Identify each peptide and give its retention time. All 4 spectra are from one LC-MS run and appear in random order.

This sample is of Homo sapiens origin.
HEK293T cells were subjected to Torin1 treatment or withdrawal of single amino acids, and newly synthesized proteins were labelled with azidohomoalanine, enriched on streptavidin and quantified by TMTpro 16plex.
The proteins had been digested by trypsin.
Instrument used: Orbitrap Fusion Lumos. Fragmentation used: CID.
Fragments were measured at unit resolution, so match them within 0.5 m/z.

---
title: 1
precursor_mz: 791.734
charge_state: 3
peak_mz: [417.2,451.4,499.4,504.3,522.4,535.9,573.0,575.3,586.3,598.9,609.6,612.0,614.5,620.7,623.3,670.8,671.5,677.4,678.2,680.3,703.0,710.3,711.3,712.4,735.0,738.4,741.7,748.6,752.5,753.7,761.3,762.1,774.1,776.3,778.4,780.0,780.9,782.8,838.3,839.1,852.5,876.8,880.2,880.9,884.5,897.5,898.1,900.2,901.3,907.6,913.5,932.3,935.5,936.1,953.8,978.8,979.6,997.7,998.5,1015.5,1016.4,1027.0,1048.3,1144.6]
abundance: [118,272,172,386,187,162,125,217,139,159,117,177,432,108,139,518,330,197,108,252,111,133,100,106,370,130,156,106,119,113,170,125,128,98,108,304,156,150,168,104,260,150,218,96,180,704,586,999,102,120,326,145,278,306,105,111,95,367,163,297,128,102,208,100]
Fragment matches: y3 417.2, y4 504.3, y5 575.3, y6 738.4, y7 852.5, y8 1015.5, b5 884.5, b6 997.7, b7 1144.6, b8(2+) 623.3, b12(2+) 900.2, b13(2+) 935.5, b8-H2O(2+) 614.5, b9-H2O(2+) 670.8, b6+i 998.5, y8+i 1016.4
Top hit: [TMTpro]-FMDSVIFTLYNYASNQR
Conf.: almost certain
RT: 151.2 min

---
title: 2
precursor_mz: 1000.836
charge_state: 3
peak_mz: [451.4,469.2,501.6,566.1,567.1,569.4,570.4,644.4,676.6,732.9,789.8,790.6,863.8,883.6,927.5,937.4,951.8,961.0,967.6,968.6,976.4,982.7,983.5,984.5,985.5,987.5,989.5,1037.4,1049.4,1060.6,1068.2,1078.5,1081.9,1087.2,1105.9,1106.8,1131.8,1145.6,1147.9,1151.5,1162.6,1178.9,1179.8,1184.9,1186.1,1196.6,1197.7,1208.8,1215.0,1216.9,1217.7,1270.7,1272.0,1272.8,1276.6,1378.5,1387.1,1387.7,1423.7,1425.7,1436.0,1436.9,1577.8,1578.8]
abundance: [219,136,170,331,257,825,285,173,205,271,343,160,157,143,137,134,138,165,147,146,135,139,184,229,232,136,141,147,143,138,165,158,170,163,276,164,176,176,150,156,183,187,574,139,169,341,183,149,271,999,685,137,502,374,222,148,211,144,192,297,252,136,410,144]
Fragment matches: y5 569.4, y6(2+) 501.6, y11(2+) 789.8, y12(2+) 863.8, y16(2+) 1105.9, y18(2+) 1215.0, y19(2+) 1272.0, b6 644.4, b10 1162.6, b18(2+) 1216.9, y6-H2O 983.5, y14(2+) or y6-NH3 984.5, y5+i 570.4
Top hit: [Acetyl]-MDAVNAFNQELFSLMDMK[TMTpro]PPISR
Conf.: almost certain
RT: 165.3 min

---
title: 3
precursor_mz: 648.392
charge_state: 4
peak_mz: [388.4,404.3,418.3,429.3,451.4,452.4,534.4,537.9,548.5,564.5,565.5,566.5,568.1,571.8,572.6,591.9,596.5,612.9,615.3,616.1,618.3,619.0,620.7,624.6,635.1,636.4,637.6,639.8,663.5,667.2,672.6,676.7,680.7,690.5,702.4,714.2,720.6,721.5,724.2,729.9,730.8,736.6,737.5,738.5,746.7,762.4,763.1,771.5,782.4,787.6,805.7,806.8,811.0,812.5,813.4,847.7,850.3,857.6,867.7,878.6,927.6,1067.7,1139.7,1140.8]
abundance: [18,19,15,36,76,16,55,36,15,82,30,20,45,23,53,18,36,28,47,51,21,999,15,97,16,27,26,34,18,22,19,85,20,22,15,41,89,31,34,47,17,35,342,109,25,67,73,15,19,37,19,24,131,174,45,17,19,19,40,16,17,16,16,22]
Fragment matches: y1 451.4, y2 564.5, y4 720.6, y7(2+) 534.4, y11(3+) 619.0, b4 737.5, b8(2+) 762.4, b9(2+) 811.0, b10(2+) 867.7, b11(3+) 624.6, b13(3+) 676.7, y1+i 452.4, y2+i 565.5, y4+i 721.5, b4+i 738.5
Top hit: [TMTpro]-VAFDPEQK[TMTpro]PLHGVLK[TMTpro]
Conf.: almost certain
RT: 44.4 min

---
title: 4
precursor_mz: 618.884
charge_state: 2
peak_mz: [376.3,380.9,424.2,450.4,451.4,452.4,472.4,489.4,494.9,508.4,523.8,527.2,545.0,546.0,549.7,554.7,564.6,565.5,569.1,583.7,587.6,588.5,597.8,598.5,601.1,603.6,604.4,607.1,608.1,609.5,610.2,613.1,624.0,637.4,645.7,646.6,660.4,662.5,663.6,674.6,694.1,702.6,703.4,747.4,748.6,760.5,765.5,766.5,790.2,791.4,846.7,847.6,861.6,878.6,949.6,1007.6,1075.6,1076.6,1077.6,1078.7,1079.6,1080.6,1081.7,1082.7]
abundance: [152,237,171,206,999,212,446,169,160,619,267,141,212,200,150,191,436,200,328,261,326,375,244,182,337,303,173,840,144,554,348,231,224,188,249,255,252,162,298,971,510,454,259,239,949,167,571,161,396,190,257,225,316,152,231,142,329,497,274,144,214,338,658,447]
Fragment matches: y4 472.4, y6 748.6, y7 861.6, b1 376.3, b2 489.4, b4 765.5, b5 878.6, b6 949.6, b4-H2O 747.4, p-H2O(2+) 610.2, b4+i 766.5
Top hit: [TMTpro]-ALFEIALR
Conf.: almost certain
RT: 62.4 min